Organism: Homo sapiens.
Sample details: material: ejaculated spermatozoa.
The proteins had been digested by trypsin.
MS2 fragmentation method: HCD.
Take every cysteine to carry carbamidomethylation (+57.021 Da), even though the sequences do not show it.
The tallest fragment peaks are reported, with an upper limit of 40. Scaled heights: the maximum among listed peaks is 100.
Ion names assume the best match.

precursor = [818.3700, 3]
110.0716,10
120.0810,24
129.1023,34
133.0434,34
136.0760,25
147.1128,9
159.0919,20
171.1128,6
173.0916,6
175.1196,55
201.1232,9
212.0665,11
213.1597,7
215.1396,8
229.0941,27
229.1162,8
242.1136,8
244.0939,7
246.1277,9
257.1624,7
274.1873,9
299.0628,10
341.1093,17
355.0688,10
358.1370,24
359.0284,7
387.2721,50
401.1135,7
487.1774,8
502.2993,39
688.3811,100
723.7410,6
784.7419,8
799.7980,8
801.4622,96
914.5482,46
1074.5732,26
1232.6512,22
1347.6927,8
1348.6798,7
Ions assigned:
- y1, 175.1196
- y2, 274.1873
- y3, 387.2721
- y4, 502.2993
- y5, 688.3811
- y6, 801.4622
- y7, 914.5482
- y8, 1074.5732
- y10, 1232.6512
- y11, 1347.6927
- b2, 229.0941
- b3, 358.1370
- b4, 487.1774
- y2-NH3, 257.1624
- b2-NH3, 212.0665
- b3-NH3, 341.1093
- int. TA, 173.0916
- int. VT, 201.1232
- int. LV, 213.1597
- int. NE, 244.0939
- imm(C(cam)), 133.0434
- imm(W), 159.0919
Peptide: NNEECVTASTDGTCIIWDLVR 0.90
Modified residues: only the fixed ones
Elemental formula: C101H161N29O38S2
Theoretical neutral mass: 2452.0999 Da
Matched intensity: 75%
Bond coverage: 13 of 20
Protein: Cilia- and flagella-associated protein 52 (CFAP52, Q8N1V2)
Location: 472-492